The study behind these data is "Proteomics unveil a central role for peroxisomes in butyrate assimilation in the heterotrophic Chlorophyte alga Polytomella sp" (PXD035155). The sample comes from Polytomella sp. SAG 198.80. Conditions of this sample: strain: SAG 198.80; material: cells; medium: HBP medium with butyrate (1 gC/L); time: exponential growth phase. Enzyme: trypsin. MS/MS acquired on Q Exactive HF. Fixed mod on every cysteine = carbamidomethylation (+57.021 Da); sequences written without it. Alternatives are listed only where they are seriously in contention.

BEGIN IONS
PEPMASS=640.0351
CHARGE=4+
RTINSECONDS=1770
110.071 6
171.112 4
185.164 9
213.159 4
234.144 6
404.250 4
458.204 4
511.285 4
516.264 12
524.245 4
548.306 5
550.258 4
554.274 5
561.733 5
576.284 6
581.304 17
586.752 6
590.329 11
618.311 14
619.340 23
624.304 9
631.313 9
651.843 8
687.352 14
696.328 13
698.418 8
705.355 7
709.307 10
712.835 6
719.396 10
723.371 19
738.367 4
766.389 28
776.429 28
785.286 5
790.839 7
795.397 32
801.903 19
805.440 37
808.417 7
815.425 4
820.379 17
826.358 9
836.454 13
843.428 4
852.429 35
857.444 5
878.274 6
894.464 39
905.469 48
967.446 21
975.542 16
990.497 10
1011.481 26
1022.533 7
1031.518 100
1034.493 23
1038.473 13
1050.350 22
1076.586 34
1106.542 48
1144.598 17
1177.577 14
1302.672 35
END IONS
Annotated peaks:
- y2 +SK, 234.144
- y4 +GI, 404.250
- y5 +W, 590.329
- y6 +D, 705.355
- y7 +D, 820.379
- y8 +F, 967.446
- y9 +A, 1038.473
- b10^2, 561.733
- b12^3 +LH, 458.204
- y6-18, 687.352
- imm H, 110.071
Proposed sequence: VTHN[+0.9840]GLCHSDLHM[+15.9949]AFDDWGISK, 0.80